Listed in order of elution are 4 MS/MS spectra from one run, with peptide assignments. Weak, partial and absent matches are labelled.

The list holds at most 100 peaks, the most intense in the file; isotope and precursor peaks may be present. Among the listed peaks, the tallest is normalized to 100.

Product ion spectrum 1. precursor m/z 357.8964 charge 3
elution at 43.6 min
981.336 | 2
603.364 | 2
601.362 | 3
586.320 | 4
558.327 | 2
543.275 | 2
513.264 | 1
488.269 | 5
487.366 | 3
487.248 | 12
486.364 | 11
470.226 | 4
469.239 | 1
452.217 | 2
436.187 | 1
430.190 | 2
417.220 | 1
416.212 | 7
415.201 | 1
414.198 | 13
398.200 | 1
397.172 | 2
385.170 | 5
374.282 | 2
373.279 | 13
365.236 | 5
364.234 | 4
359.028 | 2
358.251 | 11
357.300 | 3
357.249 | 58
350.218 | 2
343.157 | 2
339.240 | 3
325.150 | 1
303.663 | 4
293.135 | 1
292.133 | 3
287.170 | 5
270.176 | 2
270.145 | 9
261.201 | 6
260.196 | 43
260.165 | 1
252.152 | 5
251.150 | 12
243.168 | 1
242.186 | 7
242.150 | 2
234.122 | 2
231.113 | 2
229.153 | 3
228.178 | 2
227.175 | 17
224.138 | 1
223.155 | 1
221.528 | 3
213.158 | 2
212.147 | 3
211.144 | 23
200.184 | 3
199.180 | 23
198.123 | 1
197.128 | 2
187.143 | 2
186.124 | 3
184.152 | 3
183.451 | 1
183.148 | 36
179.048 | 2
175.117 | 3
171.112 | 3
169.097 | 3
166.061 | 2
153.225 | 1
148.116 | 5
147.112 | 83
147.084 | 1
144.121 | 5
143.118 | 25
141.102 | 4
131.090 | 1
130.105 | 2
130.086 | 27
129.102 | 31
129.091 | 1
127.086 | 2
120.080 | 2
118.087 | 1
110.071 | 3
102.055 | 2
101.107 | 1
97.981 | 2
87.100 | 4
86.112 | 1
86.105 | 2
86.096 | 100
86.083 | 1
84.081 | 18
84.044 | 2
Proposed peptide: TK[+57.0215]EAVLLLK
ID confidence: 0.70
Ion assignments: 147.112 y(1) | 260.196 y(2) | 373.279 y(3) | 187.143 y(3)^2 | 486.364 y(4) | 287.170 b(2) | 416.212 b(3) | 487.248 b(4) | 586.320 b(5) | 129.102 y(1)-H2O | 130.086 y(1)-NH3 | 242.186 y(2)-H2O | 243.168 y(2)-NH3 | 270.145 b(2)-NH3 | 398.200 b(3)-H2O | 469.239 b(4)-H2O | 470.226 b(4)-NH3 | 143.118 int. AV-CO | 171.112 int. AV | 199.180 int. LL-CO | 213.158 int. VL | 227.175 int. LL | 84.044 imm(E-H2O) | 84.081 imm(K-NH3) | 86.096 imm(L/I) | 101.107 imm(K) | 102.055 imm(E) | 87.100 imm(L/I)+i | 130.105 y(1)-H2O+i | 131.090 y(1)-NH3+i | 144.121 int. AV-CO+i | 148.116 y(1)+i | 200.184 int. LL-CO+i | 228.178 int. LL+i | 261.201 y(2)+i | 374.282 y(3)+i | 487.366 y(4)+i

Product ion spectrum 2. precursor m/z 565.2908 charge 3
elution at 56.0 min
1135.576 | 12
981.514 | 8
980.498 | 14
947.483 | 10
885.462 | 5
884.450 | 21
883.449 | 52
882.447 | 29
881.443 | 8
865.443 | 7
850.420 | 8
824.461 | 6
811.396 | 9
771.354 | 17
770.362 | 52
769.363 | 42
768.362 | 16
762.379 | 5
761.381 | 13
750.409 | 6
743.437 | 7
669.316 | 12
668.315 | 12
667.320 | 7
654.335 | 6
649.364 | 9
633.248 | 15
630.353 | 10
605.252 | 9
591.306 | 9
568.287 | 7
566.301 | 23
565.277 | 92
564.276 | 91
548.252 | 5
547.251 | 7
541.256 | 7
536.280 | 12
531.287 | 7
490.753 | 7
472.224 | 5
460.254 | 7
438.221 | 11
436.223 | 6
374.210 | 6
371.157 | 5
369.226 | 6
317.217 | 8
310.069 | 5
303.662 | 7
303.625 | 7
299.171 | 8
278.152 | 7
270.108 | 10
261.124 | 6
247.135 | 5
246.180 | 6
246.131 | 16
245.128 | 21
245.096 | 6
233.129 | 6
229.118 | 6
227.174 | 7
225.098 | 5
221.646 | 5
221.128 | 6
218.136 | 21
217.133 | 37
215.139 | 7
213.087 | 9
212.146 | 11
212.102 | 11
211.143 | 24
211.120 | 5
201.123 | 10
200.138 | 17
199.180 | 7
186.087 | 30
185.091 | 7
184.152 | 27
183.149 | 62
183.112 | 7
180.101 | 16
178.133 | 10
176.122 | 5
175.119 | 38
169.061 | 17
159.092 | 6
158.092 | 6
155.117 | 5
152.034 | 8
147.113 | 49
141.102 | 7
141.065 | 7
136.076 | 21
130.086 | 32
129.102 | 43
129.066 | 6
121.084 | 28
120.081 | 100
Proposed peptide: GQILM[+15.9949]PNIGYGSNK[+58.0055]K
ID confidence: 0.35
Ion assignments: 147.113 y(1) | 591.306 y(5) | 811.396 y(7) | 1135.576 y(10) | 568.287 y(10)^2 | 186.087 b(2) | 299.171 b(3) | 129.102 y(1)-H2O | 130.086 y(1)-NH3 | 169.061 b(2)-NH3 | 865.443 b(8)-H2O | 158.092 a(2) | 136.076 imm(Y)

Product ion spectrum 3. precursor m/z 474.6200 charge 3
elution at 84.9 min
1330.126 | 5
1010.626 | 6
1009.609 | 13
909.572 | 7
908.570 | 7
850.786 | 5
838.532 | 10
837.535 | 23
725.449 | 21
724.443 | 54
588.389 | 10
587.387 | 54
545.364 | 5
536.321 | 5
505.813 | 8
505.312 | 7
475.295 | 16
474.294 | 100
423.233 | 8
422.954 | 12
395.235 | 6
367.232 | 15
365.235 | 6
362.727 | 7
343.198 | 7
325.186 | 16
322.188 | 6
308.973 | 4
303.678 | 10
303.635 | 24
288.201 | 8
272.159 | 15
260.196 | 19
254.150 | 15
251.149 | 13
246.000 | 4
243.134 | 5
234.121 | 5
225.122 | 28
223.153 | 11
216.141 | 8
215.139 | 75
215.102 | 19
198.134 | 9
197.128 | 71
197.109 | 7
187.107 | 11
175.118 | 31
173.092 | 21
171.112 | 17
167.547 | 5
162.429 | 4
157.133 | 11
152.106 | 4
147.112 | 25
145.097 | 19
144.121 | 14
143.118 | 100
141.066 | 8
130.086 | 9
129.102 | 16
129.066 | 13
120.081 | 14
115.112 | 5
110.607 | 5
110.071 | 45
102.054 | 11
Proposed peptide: ELGITALHIK[+58.0055]LR
ID confidence: 0.75
Ion assignments: 175.118 y(1) | 288.201 y(2) | 587.387 y(4) | 724.443 y(5) | 362.727 y(5)^2 | 837.535 y(6) | 908.570 y(7) | 1009.609 y(8) | 505.312 y(8)^2 | 243.134 b(2) | 225.122 b(2)-H2O | 395.235 b(4)-H2O | 102.054 a(1) | 215.139 a(2) | 272.159 a(3) | 322.188 int. ALH | 343.198 int. GITA | 423.233 int. TALH | 110.071 imm(H) | 216.141 a(2)+i | 505.813 y(8)^2+i | 588.389 y(4)+i | 725.449 y(5)+i | 838.532 y(6)+i | 909.572 y(7)+i

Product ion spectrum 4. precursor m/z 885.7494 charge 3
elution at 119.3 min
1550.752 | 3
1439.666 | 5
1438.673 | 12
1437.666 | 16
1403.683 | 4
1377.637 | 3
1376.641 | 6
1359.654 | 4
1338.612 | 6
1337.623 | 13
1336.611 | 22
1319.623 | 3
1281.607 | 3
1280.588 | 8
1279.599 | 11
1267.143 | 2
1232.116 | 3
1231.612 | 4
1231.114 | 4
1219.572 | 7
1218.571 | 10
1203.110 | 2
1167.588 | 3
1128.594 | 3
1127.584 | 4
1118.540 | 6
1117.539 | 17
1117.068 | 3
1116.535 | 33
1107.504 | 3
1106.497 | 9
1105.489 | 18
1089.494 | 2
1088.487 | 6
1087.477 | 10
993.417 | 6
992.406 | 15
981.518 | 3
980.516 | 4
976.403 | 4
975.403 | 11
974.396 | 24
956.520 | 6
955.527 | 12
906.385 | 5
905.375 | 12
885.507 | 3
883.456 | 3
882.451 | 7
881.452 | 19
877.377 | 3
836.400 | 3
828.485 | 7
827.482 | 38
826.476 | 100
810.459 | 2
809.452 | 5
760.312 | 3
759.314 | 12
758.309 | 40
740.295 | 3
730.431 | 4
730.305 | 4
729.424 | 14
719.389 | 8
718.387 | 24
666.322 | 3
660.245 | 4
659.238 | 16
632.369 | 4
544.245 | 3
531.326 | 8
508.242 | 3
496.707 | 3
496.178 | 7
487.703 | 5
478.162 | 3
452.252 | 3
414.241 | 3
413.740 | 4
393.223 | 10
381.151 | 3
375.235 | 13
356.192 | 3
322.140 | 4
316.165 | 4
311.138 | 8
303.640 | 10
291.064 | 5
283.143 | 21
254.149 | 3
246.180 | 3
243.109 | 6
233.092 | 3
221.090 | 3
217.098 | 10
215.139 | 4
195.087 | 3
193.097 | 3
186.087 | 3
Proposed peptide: unknown

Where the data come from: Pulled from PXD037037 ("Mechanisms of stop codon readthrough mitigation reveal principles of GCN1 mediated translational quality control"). Organisms in this study: Caenorhabditis elegans and Homo sapiens. The proteins underwent trypsin digestion. Recorded with HCD fragmentation (instrument: Q Exactive HF).